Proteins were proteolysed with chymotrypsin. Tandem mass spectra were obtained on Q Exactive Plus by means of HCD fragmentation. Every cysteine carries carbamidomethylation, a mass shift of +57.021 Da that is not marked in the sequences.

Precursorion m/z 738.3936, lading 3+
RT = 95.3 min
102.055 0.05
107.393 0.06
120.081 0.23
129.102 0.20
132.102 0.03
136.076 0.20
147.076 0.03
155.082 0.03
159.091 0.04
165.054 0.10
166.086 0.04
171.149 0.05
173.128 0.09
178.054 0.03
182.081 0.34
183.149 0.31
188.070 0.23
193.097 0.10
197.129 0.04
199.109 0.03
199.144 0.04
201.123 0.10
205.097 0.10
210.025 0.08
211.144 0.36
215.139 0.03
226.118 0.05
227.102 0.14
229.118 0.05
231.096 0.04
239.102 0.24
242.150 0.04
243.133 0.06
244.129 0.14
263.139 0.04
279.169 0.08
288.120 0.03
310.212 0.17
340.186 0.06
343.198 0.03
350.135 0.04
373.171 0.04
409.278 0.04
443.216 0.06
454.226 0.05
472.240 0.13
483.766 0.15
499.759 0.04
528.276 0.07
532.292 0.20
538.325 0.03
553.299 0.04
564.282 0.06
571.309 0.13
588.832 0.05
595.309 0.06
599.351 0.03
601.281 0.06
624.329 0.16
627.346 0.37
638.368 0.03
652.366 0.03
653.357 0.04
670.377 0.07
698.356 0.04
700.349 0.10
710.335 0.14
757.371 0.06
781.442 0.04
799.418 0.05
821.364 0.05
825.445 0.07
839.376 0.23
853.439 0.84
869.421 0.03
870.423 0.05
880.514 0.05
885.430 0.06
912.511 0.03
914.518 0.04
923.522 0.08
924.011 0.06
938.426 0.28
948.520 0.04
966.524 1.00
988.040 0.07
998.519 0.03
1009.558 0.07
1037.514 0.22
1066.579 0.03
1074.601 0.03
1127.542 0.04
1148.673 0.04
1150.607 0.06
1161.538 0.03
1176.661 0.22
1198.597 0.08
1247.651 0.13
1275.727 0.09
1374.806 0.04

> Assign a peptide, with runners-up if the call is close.
RIEEVPELPLVVEDKVEGY
Certainty: 99%
Could also be: none

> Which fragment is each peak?
imm E = 102.055, imm Y = 136.076, int(VV-CO) = 171.149, y1 = 182.081, int(LP-CO) = 183.149, int(VP) = 197.129, int(PE-CO) = 199.109, int(VV) = 199.144, int(EV-CO) = 201.123, int(LP) = 211.144, int(IE-CO) = 215.139, int(PE) = 227.102, int(EV) = 229.118, y2 = 239.102, int(IE) = 243.133, int(DK) = 244.129, int(PLV) = 310.212, int(PEL) = 340.186, int(DKV) = 343.198, y3-H2O = 350.135, int(EDK) = 373.171, int(PLVV) = 409.278, int(VVED) = 443.216, int(VEDK) = 472.240, b8++ = 483.766, b4 = 528.276, b9++ = 532.292, int(PLVVE) = 538.325, b10++ = 588.832, y5 = 595.309, a5 = 599.351, y11++ = 624.329, b5 = 627.346, b11++ = 638.368, y6 = 710.335, y7-H2O = 821.364, a7 = 825.445, y7 = 839.376, b7 = 853.439, b16-H2O++ = 914.518, b16++ = 923.522, b8-H2O = 948.520, b8 = 966.524, b17++ = 988.040, y9 = 1037.514, a10 = 1148.673, y10 = 1150.607, b10 = 1176.661, y11 = 1247.651, b11 = 1275.727, b12 = 1374.806

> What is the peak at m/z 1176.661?
Peak at m/z 1176.661, assigned b10: the first 10 residues (RIEEVPELPL), charge 1+.

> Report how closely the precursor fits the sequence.
Against the calculated m/z of 738.3948, the error is -1.7 ppm.

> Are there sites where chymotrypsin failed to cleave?
Number missed: 1, directly after L10.

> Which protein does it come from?
Large ribosomal subunit protein uL4 (RPL4, P36578), residues 143 to 161.